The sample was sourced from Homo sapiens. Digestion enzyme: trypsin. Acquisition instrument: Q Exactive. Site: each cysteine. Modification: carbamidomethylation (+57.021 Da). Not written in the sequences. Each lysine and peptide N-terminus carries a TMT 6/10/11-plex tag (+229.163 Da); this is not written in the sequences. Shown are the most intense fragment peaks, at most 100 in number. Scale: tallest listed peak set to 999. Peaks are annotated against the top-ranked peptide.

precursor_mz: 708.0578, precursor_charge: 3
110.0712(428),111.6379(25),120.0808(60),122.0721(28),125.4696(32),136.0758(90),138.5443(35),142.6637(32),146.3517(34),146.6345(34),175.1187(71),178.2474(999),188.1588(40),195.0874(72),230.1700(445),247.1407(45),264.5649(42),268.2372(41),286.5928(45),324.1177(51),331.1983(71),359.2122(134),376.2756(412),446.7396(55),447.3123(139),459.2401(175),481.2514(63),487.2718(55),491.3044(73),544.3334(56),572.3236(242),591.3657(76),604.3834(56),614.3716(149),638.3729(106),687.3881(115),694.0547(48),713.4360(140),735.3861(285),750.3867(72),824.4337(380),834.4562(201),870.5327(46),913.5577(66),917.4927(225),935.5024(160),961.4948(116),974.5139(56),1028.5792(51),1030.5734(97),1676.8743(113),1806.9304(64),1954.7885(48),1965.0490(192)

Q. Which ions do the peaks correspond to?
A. 376.2756 y1 +K; 491.3044 y2 +D; 638.3729 y3 +F; 824.4337 y5 +GE; 961.4948 y6 +H; 481.2514 y6++; 459.2401 b2 +ND; 572.3236 b3 +I; 735.3861 b4 +Y; 834.4562 b5 +V; 935.5024 b6 +T; 750.3867 y4-NH3; 917.4927 b6-H2O; 1030.5734 b7-H2O; 544.3334 a3; 195.0874 int(HG); 110.0712 immonium H; 120.0808 immonium F; 136.0758 immonium Y; 230.1700 whole tag

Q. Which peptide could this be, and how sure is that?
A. NDIYVTLIHGEFDK
Confidence: near certain, 99%